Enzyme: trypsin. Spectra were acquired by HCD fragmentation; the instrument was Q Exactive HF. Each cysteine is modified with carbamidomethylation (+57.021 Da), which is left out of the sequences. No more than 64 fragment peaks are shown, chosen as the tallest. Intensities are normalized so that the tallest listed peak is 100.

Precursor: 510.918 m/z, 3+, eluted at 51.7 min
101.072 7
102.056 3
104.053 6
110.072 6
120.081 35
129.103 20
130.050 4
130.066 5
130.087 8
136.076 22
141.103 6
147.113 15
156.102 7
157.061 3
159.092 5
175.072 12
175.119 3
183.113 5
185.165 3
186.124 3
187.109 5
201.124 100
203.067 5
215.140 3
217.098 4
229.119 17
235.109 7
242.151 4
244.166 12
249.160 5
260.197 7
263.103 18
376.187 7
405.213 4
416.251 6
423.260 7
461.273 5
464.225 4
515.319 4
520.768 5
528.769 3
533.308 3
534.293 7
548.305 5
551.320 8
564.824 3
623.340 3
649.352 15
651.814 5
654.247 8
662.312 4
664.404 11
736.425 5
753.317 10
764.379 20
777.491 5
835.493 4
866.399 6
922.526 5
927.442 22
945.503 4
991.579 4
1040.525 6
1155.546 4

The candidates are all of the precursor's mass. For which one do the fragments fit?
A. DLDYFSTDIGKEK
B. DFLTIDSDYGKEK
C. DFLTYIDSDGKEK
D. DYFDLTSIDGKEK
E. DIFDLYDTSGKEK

It is E, DIFDLYDTSGKEK. The matched b and y ions number 4 for A, 5 for B, 5 for C, 2 for D and 13 for E.

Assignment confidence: secure
Fragment assignments: 102.056 = immonium E | 120.081 = immonium F | 129.103 = y1-H2O | 130.087 = y1-NH3 | 136.076 = immonium Y | 147.113 = y1 | 186.124 = GK internal | 201.124 = a2 | 229.119 = b2 | 235.109 = FD-CO internal | 263.103 = FD internal | 376.187 = b3 | 461.273 = y4 | 464.225 = y8²⁺ | 520.768 = y9²⁺ | 548.305 = y5 | 649.352 = y6 | 651.814 = y11²⁺ | 764.379 = y7 | 927.442 = y8 | 1040.525 = y9 | 1155.546 = y10